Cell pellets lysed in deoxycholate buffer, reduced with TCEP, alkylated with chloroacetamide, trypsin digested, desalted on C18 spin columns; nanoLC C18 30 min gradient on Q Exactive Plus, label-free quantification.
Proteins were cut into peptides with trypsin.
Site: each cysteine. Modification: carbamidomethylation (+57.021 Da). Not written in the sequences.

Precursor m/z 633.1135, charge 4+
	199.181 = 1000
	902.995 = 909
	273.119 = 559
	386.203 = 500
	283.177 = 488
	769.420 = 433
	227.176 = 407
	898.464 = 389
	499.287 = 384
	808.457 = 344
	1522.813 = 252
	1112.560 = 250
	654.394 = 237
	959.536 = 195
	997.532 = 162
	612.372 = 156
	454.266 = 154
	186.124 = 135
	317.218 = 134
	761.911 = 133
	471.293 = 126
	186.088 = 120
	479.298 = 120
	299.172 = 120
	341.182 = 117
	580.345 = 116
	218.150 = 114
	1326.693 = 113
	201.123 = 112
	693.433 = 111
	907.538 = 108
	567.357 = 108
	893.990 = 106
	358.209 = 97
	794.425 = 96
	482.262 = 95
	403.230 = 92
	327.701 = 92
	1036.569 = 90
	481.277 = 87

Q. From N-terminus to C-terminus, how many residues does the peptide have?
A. A total of 24 residues.

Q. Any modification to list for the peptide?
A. Yes, this peptide has deamidation on N18.

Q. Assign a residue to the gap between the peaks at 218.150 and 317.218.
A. The step is 99.068; valine (V) has residue mass 99.068 and matches it.

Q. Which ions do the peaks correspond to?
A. 218.15 y2, 317.22 y3, 567.36 y5, 654.39 y6, 327.70 y6^2, 769.42 y7, 898.46 y8, 997.53 y9, 1112.56 y10, 1326.69 y12, 1522.81 y14, 761.91 y14^2, 903.00 y17^2, 959.54 y18^2, 227.18 b2, 499.29 b5, 612.37 b6, 201.12 y2-NH3, 893.99 y17-H2O^2, 481.28 b5-H2O, 482.26 b5-NH3, 199.18 a2, 471.29 a5, 186.09 int(GQ), 186.12 int(GK), 273.12 int(SGQ), 283.18 int(PGK), 299.17 int(GQL), 386.20 int(LSGQ), 479.30 int(PGKPV), 580.35 int(PGKPVT)

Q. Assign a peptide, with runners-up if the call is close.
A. ILSGQLLPGKPVTLDVEN[Deamidated]SHIVAK - almost certain

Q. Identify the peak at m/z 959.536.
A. For m/z 959.536, the assignment is y18^2: the last 18 residues (LPGKPVTLDVENSHIVAK), charge 2+.

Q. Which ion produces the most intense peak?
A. At m/z 199.181: a2, corresponding to the first 2 residues (IL), charge 1+, minus CO.